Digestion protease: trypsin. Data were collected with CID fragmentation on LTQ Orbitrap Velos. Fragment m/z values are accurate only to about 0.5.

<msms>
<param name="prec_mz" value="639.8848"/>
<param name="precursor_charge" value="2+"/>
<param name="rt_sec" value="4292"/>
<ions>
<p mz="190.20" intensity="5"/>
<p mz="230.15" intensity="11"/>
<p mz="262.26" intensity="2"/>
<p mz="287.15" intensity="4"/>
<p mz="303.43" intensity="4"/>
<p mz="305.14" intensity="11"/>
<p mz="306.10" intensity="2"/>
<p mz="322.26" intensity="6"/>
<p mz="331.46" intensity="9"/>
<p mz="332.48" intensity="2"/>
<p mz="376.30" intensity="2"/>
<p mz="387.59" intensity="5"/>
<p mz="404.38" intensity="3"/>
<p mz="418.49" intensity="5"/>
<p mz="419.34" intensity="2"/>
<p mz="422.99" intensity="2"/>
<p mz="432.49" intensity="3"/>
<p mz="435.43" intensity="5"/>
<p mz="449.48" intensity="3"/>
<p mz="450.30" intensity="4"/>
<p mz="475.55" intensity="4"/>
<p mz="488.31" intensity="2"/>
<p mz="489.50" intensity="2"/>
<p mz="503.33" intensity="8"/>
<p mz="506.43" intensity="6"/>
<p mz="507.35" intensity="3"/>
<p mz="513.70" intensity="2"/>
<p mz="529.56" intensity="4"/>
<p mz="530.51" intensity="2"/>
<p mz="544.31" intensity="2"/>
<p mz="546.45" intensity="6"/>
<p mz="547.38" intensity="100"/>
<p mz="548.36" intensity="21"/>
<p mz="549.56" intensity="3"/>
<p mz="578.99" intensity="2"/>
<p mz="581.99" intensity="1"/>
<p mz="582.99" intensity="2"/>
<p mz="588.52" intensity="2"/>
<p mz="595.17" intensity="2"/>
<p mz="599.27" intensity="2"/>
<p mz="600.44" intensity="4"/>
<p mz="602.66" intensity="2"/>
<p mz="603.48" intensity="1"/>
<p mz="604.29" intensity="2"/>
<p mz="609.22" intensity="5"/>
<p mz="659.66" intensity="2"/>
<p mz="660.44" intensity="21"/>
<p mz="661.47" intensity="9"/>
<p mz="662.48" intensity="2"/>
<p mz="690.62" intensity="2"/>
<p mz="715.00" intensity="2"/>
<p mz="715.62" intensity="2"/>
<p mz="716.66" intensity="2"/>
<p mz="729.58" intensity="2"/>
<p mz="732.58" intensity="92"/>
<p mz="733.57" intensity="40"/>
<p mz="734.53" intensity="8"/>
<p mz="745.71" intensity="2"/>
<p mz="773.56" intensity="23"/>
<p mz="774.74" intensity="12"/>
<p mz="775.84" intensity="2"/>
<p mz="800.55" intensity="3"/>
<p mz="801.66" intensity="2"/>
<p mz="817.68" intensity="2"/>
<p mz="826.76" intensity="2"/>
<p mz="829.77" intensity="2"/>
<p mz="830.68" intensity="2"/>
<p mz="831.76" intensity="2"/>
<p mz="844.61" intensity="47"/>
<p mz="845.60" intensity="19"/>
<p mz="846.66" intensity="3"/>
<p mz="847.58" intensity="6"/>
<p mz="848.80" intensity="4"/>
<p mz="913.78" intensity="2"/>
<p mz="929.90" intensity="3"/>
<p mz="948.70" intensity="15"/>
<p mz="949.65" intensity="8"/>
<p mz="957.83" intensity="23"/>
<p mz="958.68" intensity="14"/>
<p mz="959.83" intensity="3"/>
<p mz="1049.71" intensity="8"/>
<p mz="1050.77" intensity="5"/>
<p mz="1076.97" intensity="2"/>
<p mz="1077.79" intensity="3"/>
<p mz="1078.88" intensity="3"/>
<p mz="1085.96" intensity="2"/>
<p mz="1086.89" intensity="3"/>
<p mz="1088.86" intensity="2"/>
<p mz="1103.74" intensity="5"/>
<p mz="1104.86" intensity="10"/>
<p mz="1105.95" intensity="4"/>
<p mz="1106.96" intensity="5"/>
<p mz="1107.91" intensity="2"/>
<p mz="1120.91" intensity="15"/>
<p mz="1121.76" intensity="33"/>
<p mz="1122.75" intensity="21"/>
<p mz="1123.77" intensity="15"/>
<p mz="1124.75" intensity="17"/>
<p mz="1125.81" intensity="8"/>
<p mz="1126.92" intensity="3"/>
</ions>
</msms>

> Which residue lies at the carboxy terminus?
R, that is, arginine.

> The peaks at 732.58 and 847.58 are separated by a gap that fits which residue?
Observed 115.00, residue mass 115.03, matched to aspartate (D).

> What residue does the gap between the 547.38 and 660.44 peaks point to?
The spacing comes out at 113.06. That corresponds to leucine or isoleucine (L/I), residue mass 113.08.

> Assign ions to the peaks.
y2: 322.26
y3: 435.43
y4: 506.43
y6: 732.58
y7: 847.58
y8: 948.70
b1: 331.46
b2: 432.49
b3: 547.38
b4: 660.44
b5: 773.56
b6: 844.61
b7: 957.83
b8: 1104.86
a1: 303.43
a2: 404.38
b3 isotope: 548.36
b4 isotope: 661.47
y6 isotope: 733.57
b5 isotope: 774.74
b6 isotope: 845.60
y8 isotope: 949.65
b7 isotope: 958.68
b8 isotope: 1105.95

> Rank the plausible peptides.
1) [+229.1629]-TTDLLALFR, very high, 99%

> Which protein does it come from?
Ribulose bisphosphate carboxylase large chain (PCAL00307_LOCUS749, A0A7S3ZJL7), residues 37 to 45 (shared; other genes: 1).